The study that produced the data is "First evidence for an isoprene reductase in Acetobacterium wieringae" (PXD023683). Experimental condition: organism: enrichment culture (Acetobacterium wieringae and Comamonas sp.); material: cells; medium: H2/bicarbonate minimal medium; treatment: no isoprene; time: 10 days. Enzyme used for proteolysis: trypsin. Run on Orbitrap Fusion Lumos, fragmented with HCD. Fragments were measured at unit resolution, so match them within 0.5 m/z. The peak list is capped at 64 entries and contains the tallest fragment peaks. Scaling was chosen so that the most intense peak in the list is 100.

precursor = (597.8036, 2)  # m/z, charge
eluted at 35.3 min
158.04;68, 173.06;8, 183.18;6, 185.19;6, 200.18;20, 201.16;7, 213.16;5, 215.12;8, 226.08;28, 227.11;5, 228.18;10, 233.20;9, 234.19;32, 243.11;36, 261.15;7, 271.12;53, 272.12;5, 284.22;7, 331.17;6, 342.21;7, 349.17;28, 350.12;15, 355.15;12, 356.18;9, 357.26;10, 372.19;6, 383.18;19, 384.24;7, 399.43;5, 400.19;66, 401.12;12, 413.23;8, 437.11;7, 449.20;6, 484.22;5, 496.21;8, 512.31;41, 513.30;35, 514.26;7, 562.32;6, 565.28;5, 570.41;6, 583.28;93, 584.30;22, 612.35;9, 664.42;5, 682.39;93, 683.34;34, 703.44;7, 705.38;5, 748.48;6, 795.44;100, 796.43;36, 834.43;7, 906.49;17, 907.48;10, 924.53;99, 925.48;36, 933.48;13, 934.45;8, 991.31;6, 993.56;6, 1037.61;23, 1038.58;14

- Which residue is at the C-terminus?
  Lysine (K).

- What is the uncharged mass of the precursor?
  Result 1193.593 Da; calc: (m/z − 1.00728) × 2.

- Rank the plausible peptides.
  (carb)-NIELVAYDSK, 85%

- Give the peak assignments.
  y2 +SK: 234.19
y3 +D: 349.17
y4 +Y: 512.31
y5 +A: 583.28
y6 +V: 682.39
y7 +L: 795.44
y8 +E: 924.53
y9 +I: 1037.61
b1 +(carb)-N: 158.04
b2 +I: 271.12
b3 +E: 400.19
b5 +LV: 612.35
y3-H2O: 331.17
y5-H2O: 565.28
y6-H2O: 664.42
y8-H2O: 906.49
b3-NH3: 383.18
b4-NH3: 496.21
a2: 243.11
a3: 372.19
a8: 933.48
b3-NH3 13C: 384.24
b3 13C: 401.12
y5 13C: 584.30
y7 13C: 796.43
y8 13C: 925.48
y9 13C: 1038.58

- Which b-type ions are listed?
  b1, b2, b3 and b5.